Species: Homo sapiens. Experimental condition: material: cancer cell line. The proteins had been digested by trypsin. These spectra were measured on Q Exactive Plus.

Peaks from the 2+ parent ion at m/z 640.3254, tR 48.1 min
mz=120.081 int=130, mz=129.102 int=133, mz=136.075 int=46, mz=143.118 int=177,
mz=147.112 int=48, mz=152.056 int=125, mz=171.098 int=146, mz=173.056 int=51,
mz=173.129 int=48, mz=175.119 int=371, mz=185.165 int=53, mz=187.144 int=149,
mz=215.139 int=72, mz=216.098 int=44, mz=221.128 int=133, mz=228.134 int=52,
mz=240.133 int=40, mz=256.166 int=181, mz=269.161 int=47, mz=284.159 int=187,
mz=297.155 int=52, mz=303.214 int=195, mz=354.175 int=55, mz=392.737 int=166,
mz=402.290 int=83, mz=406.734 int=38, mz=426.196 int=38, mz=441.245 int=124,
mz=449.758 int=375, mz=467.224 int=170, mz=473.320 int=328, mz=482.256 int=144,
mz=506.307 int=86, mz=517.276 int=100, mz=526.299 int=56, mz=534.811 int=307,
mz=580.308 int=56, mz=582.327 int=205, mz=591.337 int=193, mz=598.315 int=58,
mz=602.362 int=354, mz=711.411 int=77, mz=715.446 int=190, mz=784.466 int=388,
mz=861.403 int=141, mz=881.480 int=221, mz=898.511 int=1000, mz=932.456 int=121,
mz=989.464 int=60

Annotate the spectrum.
- y1 +R, 175.119
- y2 +K, 303.214
- y4 +AV, 473.320
- y5 +E, 602.362
- y6 +L, 715.446
- b3 +(+42.01)-AGL, 284.159
- y7-H3PO4, 784.466
- y7-H3PO4^2+, 392.737
- y8-H3PO4, 898.511
- y8-H3PO4^2+, 449.758
- y10-H3PO4^2+, 534.811
- b5-H3PO4, 467.224
- b6-H3PO4, 580.308
- a3, 256.166
- precursor-H3PO4^2+, 591.337
- LN internal, 228.134

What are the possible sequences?
(+42.01)-AGLNS(+79.97)LEAVKR [0.99]